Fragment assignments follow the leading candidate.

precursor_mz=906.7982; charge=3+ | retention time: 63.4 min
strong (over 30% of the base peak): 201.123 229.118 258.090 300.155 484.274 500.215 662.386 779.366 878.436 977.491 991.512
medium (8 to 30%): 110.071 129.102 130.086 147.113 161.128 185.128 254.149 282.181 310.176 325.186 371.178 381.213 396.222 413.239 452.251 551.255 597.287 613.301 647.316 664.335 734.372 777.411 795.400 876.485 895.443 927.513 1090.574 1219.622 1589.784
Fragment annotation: y1 +K 147.113, y2 +Y 310.176, y3 +A 381.213, y4 +A 452.251, y6 +PL 662.386, y7 +D 777.411, y9 +AE 977.491, y10 +I 1090.574, y11 +E 1219.622, y14 +PC(cam)L 1589.784, y14^2 795.400, b2 +DL 229.118, b3 +A 300.155, b4 +L 413.239, b5 +A 484.274, b7 +YS 734.372, y1-H2O 129.102, y1-NH3 130.086, a2 201.123, LA internal 185.128, PGV internal 254.149, PC(cam) internal 258.090, PLA internal 282.181, PGVA internal 325.186, PGVAA internal 396.222, PC(cam)LE internal 500.215, PC(cam)LEI internal 613.301
Candidate sequences: {"DLALAYSPGVAAPC(cam)LEIAEDPLAAYK": "99%"}
PTMs: carbamidomethylation on C14
Calculated monoisotopic mass: 2717.3622 Da
Precursor error: +3.9 ppm
Intensity explained: 71%
Bond coverage: 15 of 25
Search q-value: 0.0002
Neutral mass: 2717.373 Da
Order taken from the database: D1-L2, Y6-S7, P8-A12, P13-L15, A18-E19, P21-L22

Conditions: Proteins were proteolysed with trypsin. Instrument and fragmentation method: Q Exactive, HCD.